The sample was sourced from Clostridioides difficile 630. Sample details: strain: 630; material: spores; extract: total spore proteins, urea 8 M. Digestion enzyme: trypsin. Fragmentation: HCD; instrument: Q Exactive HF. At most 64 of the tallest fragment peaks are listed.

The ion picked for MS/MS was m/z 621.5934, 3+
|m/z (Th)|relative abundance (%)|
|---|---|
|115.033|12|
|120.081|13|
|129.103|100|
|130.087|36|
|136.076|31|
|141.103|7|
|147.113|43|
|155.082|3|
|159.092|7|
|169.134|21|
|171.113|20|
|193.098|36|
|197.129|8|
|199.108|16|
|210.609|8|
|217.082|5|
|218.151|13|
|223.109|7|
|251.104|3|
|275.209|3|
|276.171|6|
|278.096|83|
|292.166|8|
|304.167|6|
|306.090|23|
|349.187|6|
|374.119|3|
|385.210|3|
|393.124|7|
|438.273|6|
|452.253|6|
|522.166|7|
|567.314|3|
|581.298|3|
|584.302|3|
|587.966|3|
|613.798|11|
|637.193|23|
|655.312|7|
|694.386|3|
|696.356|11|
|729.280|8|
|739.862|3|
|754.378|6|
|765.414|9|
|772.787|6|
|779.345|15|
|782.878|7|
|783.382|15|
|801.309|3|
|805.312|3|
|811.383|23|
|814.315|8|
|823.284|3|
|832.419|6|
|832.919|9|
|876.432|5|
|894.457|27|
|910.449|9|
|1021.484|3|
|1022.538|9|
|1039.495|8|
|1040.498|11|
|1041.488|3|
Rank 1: none found
Precursor neutral mass: 1861.758 Da